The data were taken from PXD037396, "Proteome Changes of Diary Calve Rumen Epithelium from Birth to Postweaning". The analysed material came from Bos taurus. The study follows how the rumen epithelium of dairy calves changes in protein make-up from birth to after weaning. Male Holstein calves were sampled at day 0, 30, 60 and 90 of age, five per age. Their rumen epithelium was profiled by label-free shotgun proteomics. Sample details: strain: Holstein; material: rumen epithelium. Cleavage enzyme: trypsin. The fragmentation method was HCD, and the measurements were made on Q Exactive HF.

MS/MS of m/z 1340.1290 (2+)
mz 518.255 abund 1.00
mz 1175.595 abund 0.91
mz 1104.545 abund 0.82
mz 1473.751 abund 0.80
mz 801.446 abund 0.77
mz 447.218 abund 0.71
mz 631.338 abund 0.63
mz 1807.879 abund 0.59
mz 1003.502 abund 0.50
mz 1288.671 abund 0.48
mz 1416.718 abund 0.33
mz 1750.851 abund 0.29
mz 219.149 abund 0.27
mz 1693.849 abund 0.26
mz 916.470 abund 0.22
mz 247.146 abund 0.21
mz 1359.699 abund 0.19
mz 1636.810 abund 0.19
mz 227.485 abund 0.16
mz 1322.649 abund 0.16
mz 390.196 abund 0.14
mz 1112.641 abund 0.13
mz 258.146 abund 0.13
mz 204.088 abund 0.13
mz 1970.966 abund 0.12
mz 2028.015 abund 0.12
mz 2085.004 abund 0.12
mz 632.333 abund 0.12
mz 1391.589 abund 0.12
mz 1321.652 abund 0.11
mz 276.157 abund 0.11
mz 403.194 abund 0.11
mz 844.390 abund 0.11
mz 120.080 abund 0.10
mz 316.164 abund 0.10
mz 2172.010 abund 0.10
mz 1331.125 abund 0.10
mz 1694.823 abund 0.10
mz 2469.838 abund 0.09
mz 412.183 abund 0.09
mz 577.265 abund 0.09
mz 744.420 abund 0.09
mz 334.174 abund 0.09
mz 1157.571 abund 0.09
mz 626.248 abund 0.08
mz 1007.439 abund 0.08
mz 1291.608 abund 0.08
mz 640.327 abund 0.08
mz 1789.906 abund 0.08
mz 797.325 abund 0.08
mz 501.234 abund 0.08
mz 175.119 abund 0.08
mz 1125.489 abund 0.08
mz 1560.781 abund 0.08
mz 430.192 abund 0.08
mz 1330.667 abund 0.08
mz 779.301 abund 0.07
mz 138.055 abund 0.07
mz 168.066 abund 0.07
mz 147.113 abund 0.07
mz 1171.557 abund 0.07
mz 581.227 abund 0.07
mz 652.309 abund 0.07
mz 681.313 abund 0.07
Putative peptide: FVSSSSGGYGGGYGGALATSDGLLAGNEK (prob. 99%)
Formula: C115H175N31O43
Theoretical neutral mass: 2678.2460 Da
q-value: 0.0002
Protein: Keratin, type I cytoskeletal 19 (KRT19, P08728)
Residues: 52-80
Precursor neutral mass: 2678.243 Da
Labelled peaks: 120.080 -> F immonium, 147.113 -> y(1), 219.149 -> a(2), 247.146 -> b(2), 258.146 -> y(2)-H2O, 276.157 -> y(2), 316.164 -> b(3)-H2O, 334.174 -> b(3), 390.196 -> y(3), 403.194 -> b(4)-H2O, 430.192 -> y(4)-NH3, 447.218 -> y(4), 501.234 -> y(5)-NH3, 518.255 -> y(5), 577.265 -> b(6)-H2O, 631.338 -> y(6), 744.420 -> y(7), 801.446 -> y(8), 916.470 -> y(9), 1003.502 -> y(10), 1104.545 -> y(11), 1157.571 -> y(12)-H2O, 1175.595 -> y(12), 1288.671 -> y(13), 1331.125 -> precursor-H2O^2+, 1359.699 -> y(14), 1391.589 -> b(16), 1416.718 -> y(15), 1473.751 -> y(16), 1636.810 -> y(17), 1693.849 -> y(18), 1750.851 -> y(19), 1807.879 -> y(20), 1970.966 -> y(21), 2085.004 -> y(23), 2172.010 -> y(24)